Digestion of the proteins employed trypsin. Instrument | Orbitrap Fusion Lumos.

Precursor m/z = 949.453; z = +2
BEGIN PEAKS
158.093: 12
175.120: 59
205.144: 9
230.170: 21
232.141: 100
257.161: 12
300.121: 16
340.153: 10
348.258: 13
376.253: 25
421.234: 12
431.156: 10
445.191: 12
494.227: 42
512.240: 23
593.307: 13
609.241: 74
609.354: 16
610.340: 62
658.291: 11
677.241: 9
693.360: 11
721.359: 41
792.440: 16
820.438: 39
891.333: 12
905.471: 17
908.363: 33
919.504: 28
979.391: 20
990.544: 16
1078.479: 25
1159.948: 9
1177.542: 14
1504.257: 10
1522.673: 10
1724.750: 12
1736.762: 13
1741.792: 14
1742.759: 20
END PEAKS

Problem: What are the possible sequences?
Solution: (+304.21)-AGC(+57.02)QVVAPSDMMDGR (confidence 99%)

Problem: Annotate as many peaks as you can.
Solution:
| m/z | ion |
|---|---|
| 232.141 | y2 |
| 175.120 | y1 |
| 721.359 | b4 |
| 820.438 | b5 |
| 908.363 | y8 |
| 919.504 | b6 |
| 1078.479 | y10 |
| 376.253 | b1 |
| 979.391 | y9 |
| 300.121 | internal-PSD |
| 990.544 | b7 |
| 792.440 | a5 |
| 1177.542 | y11 |
| 593.307 | b3 |
| 348.258 | a1 |
| 158.093 | y1-NH3 |
| 891.333 | y8-NH3 |
| 445.191 | internal-GC(+57.02)QV |
| 1522.673 | y14 |

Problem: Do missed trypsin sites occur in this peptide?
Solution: Zero missed sites.